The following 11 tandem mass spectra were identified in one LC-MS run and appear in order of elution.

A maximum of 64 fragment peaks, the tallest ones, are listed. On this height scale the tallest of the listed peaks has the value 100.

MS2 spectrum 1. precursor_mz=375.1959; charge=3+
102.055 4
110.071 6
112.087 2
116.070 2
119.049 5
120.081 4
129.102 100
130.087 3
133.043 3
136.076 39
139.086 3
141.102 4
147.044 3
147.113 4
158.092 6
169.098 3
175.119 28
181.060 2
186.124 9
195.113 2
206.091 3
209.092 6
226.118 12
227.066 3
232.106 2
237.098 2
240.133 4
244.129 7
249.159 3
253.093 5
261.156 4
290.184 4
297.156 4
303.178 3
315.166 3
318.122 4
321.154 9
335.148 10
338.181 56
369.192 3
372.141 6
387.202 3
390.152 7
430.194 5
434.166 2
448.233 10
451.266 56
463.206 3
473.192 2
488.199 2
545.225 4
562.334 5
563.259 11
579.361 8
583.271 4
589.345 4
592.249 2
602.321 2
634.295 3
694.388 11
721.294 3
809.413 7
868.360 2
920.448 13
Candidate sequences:
- GKEDDKIYR | 99%
Calculated monoisotopic mass: 1122.5669 Da
Cleavages seen: 7 of 8
Labelled peaks: 175.12: y1 | 338.18: y2 | 451.27: y3 | 579.36: y4 | 290.18: y4++ | 694.39: y5 | 809.41: y6 | 186.12: b2 | 315.17: b3 | 430.19: b4 | 545.23: b5 | 158.09: y1-NH3 | 321.15: y2-NH3 | 562.33: y4-NH3 | 920.45: y7-H2O | 169.10: b2-NH3 | 297.16: b3-H2O | 369.19: precursor-H2O+++ | 244.13: internal DK | 488.20: internal KEDD | 102.06: imm E | 112.09: imm R-NH3 | 136.08: imm Y

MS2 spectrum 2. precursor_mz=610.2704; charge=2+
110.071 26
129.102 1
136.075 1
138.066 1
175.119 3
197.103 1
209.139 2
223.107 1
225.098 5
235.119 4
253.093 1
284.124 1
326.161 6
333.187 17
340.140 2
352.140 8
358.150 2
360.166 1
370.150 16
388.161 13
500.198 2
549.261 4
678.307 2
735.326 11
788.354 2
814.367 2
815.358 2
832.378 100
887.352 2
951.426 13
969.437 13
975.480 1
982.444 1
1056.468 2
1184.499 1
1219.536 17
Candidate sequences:
- YSHPGETDGTR | 99%
Calculated monoisotopic mass: 1218.5265 Da
Cleavages seen: 8 of 10
Labelled peaks: 175.12: y1 | 333.19: y3 | 549.26: y5 | 678.31: y6 | 735.33: y7 | 832.38: y8 | 969.44: y9 | 1056.47: y10 | 388.16: b3 | 887.35: b8 | 814.37: y8-H2O | 815.36: y8-NH3 | 951.43: y9-H2O | 370.15: b3-H2O | 223.11: a2 | 360.17: a3 | 1219.54: precursor | 197.10: internal SH-CO | 225.10: internal SH | 235.12: internal HP | 284.12: internal PGE | 500.20: internal PGETD | 110.07: imm H | 136.08: imm Y

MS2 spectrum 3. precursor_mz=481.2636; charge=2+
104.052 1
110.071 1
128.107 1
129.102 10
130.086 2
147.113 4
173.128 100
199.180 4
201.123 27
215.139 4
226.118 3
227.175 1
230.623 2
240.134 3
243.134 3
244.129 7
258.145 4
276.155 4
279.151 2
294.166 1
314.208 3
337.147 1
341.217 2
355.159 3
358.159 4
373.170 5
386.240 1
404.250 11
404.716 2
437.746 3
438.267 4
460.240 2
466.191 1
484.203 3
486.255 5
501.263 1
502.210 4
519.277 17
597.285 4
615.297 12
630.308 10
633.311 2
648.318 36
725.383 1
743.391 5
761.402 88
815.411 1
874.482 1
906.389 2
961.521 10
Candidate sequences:
- SLLEDKEK | 99%
Calculated monoisotopic mass: 960.5128 Da
Cleavages seen: 7 of 7
Labelled peaks: 147.11: y1 | 276.16: y2 | 404.25: y3 | 519.28: y4 | 648.32: y5 | 761.40: y6 | 874.48: y7 | 437.75: y7++ | 201.12: b2 | 314.21: b3 | 815.41: b7 | 129.10: y1-H2O | 130.09: y1-NH3 | 258.15: y2-H2O | 386.24: y3-H2O | 501.26: y4-H2O | 630.31: y5-H2O | 743.39: y6-H2O | 173.13: a2 | 961.52: precursor | 199.18: internal LL-CO | 215.14: internal LE-CO | 227.18: internal LL | 243.13: internal LE | 244.13: internal DK | 355.16: internal EDK-H2O | 358.16: internal LED | 373.17: internal EDK | 486.26: internal LEDK | 502.21: internal EDKE

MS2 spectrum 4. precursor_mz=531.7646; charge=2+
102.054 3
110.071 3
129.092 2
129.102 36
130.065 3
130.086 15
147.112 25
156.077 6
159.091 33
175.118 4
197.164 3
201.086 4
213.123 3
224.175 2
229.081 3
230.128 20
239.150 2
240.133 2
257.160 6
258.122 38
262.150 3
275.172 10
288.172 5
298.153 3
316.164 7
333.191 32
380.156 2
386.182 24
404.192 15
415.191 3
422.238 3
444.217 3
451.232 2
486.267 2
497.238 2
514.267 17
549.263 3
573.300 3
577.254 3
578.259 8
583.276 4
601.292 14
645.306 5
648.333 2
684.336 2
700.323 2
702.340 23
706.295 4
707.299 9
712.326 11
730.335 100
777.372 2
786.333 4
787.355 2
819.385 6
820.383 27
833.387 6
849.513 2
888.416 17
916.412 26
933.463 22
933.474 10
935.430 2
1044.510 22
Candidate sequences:
- EREVSEWK | 99%
Calculated monoisotopic mass: 1061.5142 Da
Cleavages seen: 7 of 7
Labelled peaks: 147.11: y1 | 333.19: y2 | 549.26: y4 | 648.33: y5 | 777.37: y6 | 933.47: y7 | 415.19: b3 | 601.29: b5 | 730.34: b6 | 916.41: b7 | 129.10: y1-H2O | 130.09: y1-NH3 | 316.16: y2-NH3 | 444.22: y3-H2O | 497.24: b4-NH3 | 583.28: b5-H2O | 712.33: b6-H2O | 102.05: a1 | 573.30: a5 | 702.34: a6 | 888.42: a7 | 159.09: imm W

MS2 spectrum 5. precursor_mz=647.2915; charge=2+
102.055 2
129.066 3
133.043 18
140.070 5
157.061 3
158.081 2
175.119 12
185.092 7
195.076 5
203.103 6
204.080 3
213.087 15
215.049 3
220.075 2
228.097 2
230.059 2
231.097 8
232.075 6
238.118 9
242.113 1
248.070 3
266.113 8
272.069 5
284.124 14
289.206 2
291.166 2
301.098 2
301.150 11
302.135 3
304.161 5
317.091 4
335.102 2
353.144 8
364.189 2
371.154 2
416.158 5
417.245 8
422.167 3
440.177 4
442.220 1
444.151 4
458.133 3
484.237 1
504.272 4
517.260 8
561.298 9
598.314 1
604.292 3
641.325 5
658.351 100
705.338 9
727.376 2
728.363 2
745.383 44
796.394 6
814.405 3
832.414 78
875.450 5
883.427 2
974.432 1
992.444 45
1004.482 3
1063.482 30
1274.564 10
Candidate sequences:
- ETAC[+57.0215]SSPGSIER | 99%
Calculated monoisotopic mass: 1292.5667 Da
Cleavages seen: 10 of 11
Labelled peaks: 175.12: y1 | 304.16: y2 | 417.25: y3 | 504.27: y4 | 561.30: y5 | 658.35: y6 | 745.38: y7 | 832.41: y8 | 992.44: y9 | 1063.48: y10 | 231.10: b2 | 302.14: b3 | 641.33: y6-NH3 | 727.38: y7-H2O | 364.19: y7-H2O++ | 814.41: y8-H2O | 974.43: y9-H2O | 213.09: b2-H2O | 284.12: b3-H2O | 444.15: b4-H2O | 102.06: a1 | 203.10: a2 | 185.09: internal SP | 204.08: internal AC[+57.0215]-CO | 220.08: internal C[+57.0215]S-CO | 230.06: internal C[+57.0215]S-H2O | 232.08: internal AC[+57.0215] | 242.11: internal SPG | 248.07: internal C[+57.0215]S | 317.09: internal C[+57.0215]SS-H2O | 335.10: internal C[+57.0215]SS | 484.24: internal PGSIE | 133.04: imm C(cam)

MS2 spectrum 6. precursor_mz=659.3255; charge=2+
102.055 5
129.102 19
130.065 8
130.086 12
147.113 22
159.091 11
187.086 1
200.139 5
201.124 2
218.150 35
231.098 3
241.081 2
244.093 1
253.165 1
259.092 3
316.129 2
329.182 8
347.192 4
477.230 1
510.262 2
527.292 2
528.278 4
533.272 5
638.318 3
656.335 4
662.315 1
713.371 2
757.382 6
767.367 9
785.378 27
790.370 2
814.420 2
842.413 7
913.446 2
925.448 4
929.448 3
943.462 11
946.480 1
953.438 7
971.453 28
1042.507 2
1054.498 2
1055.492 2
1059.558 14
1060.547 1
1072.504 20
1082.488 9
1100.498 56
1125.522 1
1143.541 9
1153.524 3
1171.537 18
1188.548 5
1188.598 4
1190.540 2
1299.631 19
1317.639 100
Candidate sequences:
- EELRQEWEAK | 99%
Calculated monoisotopic mass: 1316.6361 Da
Cleavages seen: 9 of 9
Labelled peaks: 147.11: y1 | 218.15: y2 | 347.19: y3 | 533.27: y4 | 662.32: y5 | 790.37: y6 | 946.48: y7 | 1059.56: y8 | 1188.60: y9 | 259.09: b2 | 528.28: b4 | 656.34: b5 | 785.38: b6 | 971.45: b7 | 1100.50: b8 | 1171.54: b9 | 129.10: y1-H2O | 130.09: y1-NH3 | 200.14: y2-H2O | 201.12: y2-NH3 | 329.18: y3-H2O | 929.45: y7-NH3 | 241.08: b2-H2O | 510.26: b4-H2O | 767.37: b6-H2O | 953.44: b7-H2O | 477.23: b7-H2O++ | 1082.49: b8-H2O | 1153.52: b9-H2O | 102.06: a1 | 231.10: a2 | 757.38: a6 | 943.46: a7 | 1072.50: a8 | 1143.54: a9 | 1317.64: precursor | 316.13: internal EW | 527.29: internal ELRQ | 159.09: imm W

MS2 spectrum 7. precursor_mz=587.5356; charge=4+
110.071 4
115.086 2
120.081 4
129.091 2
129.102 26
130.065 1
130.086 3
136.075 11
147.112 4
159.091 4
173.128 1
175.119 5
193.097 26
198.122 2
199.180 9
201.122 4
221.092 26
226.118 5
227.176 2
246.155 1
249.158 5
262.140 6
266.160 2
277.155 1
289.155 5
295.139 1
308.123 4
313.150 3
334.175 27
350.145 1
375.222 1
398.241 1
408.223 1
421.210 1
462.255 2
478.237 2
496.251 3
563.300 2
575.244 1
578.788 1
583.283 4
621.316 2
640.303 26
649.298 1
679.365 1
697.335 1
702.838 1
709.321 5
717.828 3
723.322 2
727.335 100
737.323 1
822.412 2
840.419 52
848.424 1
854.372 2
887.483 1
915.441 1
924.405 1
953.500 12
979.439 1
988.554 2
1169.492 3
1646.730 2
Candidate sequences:
- FKPQSLPDHKWEMC[+57.0215]TSIDK | 99%
Calculated monoisotopic mass: 2346.1137 Da
Cleavages seen: 10 of 18
Labelled peaks: 147.11: y1 | 262.14: y2 | 375.22: y3 | 462.26: y4 | 563.30: y5 | 854.37: y7 | 1169.49: y9 | 649.30: y10++ | 717.83: y11++ | 1646.73: y13 | 129.10: y1-H2O | 130.09: y1-NH3 | 709.32: y11-NH3++ | 979.44: y16-NH3++ | 583.28: precursor-NH3++++ | 110.07: imm H | 120.08: imm F | 159.09: imm W

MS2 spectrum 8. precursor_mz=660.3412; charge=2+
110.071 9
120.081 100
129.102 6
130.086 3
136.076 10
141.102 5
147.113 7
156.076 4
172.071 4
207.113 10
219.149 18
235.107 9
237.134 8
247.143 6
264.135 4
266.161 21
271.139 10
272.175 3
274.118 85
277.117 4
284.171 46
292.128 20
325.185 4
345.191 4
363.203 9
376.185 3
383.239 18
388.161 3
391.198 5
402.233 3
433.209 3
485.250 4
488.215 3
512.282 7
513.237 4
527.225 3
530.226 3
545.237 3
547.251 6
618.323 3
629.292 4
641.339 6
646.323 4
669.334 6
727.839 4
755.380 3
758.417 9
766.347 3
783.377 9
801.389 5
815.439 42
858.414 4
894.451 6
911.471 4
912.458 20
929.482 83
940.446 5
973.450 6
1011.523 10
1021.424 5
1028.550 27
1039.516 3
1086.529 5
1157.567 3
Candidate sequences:
- GSFVNGVFEVHK | 99%
Calculated monoisotopic mass: 1318.6670 Da
Cleavages seen: 8 of 11
Labelled peaks: 147.11: y1 | 284.17: y2 | 383.24: y3 | 512.28: y4 | 758.42: y6 | 815.44: y7 | 929.48: y8 | 1028.55: y9 | 292.13: b3 | 391.20: b4 | 129.10: y1-H2O | 130.09: y1-NH3 | 266.16: y2-H2O | 641.34: y5-H2O | 911.47: y8-H2O | 912.46: y8-NH3 | 1011.52: y9-NH3 | 274.12: b3-H2O | 488.22: b5-NH3 | 545.24: b6-NH3 | 264.14: a3 | 363.20: a4 | 172.07: internal NG | 207.11: internal SF-CO | 219.15: internal FV-CO | 235.11: internal SF | 237.13: internal VH | 247.14: internal FV | 271.14: internal VNG | 277.12: internal FE | 376.19: internal VFE | 433.21: internal GVFE | 110.07: imm H | 120.08: imm F

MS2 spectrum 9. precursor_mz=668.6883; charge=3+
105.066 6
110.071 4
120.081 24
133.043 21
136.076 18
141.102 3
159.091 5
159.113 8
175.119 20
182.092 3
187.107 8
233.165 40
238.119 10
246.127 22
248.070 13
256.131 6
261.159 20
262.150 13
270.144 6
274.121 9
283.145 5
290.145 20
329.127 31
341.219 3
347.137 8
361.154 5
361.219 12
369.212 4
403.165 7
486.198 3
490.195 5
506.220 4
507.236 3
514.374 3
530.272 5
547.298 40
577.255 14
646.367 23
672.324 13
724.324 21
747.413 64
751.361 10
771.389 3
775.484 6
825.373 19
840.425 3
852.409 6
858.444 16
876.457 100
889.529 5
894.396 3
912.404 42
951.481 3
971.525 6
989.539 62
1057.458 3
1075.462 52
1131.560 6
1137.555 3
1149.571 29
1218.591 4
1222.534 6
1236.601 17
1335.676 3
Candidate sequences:
- TRPTTDVSAGENGGFLLLR | 90%
Calculated monoisotopic mass: 2003.0436 Da
Cleavages seen: 7 of 18
Labelled peaks: 175.12: y1 | 514.37: y4 | 775.48: y7 | 889.53: y8 | 672.32: b6 | 771.39: b7 | 858.44: b8 | 840.43: b8-H2O | 120.08: imm F
Apparently also in the isolation window: VSC[+57.0215]LETVWVSR (2+), giving 187.11: b2 | 262.15: y2 | 347.14: b3 | 361.22: y3 | 547.30: y4 | 646.37: y5 | 747.41: y6 | 876.46: y7 | 989.54: y8 | 1149.57: y9 | 1236.60: y10

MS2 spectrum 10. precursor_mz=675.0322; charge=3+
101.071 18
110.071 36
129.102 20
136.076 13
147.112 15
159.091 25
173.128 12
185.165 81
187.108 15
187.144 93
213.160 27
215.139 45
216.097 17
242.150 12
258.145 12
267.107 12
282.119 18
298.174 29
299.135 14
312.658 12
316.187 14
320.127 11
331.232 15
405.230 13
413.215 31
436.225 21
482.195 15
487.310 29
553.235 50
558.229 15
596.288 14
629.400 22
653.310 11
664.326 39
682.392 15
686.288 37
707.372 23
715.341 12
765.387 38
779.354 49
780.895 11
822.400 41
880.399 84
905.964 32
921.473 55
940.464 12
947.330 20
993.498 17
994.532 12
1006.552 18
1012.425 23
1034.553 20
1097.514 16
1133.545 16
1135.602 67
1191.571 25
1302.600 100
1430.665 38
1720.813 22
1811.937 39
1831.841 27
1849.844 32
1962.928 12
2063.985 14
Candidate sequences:
- IVSMTLDKEYDVAVQAIK | 90%
Calculated monoisotopic mass: 2022.0707 Da
Cleavages seen: 6 of 17
Labelled peaks: 147.11: y1 | 331.23: y3 | 629.40: y6 | 1006.55: y9 | 1135.60: y10 | 905.96: y16++ | 213.16: b2 | 129.10: y1-H2O | 413.22: b4-H2O | 436.23: b8-NH3++ | 185.17: a2 | 101.07: imm Q | 136.08: imm Y
Apparently also in the isolation window: SEHQAVLQSLSQTIEC[+57.0215]LQQGGHEEGLVHEK (5+), giving 482.20: b4 | 553.24: b5 | 765.39: b7 | 940.46: y8 | 1191.57: y11 | 1849.84: y16 | 1962.93: y17 | 2063.99: y18

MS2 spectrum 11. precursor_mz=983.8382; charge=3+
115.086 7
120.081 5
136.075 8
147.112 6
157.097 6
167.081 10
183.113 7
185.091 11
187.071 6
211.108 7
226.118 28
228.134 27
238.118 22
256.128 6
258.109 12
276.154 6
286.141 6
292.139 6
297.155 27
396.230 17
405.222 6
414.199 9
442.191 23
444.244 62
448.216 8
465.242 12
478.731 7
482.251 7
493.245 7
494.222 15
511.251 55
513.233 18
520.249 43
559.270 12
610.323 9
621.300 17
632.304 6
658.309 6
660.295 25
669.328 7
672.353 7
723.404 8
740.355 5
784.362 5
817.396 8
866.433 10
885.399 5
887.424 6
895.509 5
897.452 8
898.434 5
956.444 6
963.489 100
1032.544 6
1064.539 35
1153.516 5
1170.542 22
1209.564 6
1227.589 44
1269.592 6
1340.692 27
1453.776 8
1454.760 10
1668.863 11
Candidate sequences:
- INPSAGEAFPQAVDVLLYTPGHLDPAEK | 99%
Calculated monoisotopic mass: 2948.4920 Da
Cleavages seen: 15 of 27
Labelled peaks: 147.11: y1 | 276.15: y2 | 444.24: y4 | 559.27: y5 | 672.35: y6 | 866.43: y8 | 963.49: y9 | 482.25: y9++ | 1064.54: y10 | 1227.59: y11 | 1340.69: y12 | 1453.78: y13 | 228.13: b2 | 669.33: b7 | 740.36: b8 | 887.42: b9 | 211.11: b2-NH3 | 465.24: b5-H2O | 157.10: internal PS-CO | 167.08: internal PS-H2O | 185.09: internal PS | 187.07: internal GE | 226.12: internal PQ | 238.12: internal PSA-H2O | 256.13: internal PSA | 258.11: internal AGE | 286.14: internal AVD | 292.14: internal PGH | 297.16: internal PQA | 405.22: internal PGHL | 414.20: internal QAVD | 442.19: internal PSAGE | 511.25: internal PQAVD | 513.23: internal PSAGEA | 520.25: internal PGHLD | 610.32: internal PQAVDV | 120.08: imm F | 136.08: imm Y

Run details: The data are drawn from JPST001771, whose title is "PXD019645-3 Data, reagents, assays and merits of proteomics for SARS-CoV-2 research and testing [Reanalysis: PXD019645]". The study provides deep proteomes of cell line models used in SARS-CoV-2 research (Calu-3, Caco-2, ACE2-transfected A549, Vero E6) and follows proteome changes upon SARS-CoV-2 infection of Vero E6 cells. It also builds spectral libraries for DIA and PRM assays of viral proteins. Recorded for this sample: material: cells. The digestion used trypsin. Which instrument? Orbitrap Fusion Lumos.